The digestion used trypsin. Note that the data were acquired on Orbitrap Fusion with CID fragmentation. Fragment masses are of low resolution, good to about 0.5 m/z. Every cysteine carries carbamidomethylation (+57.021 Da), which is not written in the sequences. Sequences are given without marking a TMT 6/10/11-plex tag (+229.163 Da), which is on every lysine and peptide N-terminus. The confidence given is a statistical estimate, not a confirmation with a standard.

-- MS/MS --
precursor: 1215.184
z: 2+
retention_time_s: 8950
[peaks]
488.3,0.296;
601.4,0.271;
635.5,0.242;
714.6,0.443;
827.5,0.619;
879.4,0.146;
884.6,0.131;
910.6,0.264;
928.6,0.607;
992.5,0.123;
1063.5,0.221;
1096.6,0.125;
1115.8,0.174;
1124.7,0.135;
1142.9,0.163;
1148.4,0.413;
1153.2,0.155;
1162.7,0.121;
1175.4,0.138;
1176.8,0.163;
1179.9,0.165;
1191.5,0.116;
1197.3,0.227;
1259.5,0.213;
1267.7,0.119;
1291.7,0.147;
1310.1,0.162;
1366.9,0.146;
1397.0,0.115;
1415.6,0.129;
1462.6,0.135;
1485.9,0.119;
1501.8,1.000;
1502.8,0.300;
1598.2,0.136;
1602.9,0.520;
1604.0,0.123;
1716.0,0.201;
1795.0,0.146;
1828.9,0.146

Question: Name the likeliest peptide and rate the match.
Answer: EEIILTPIEVAIEDMQK
Estimated probability: 0.99

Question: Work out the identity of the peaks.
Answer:
488.3 b2
601.4 b3
635.5 y3
714.6 b4
827.5 b5
879.4 y5
910.6 b6-H2O
928.6 b6
992.5 y6
1063.5 y7
1162.7 y8
1267.7 b9
1291.7 y9
1366.9 b10
1501.8 y11
1502.8 y11 13C
1602.9 y12
1604.0 y12 13C
1716.0 y13
1795.0 b14
1828.9 y14

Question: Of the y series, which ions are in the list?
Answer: y3, y5, y6, y7, y8, y9, y11, y12, y13 and y14.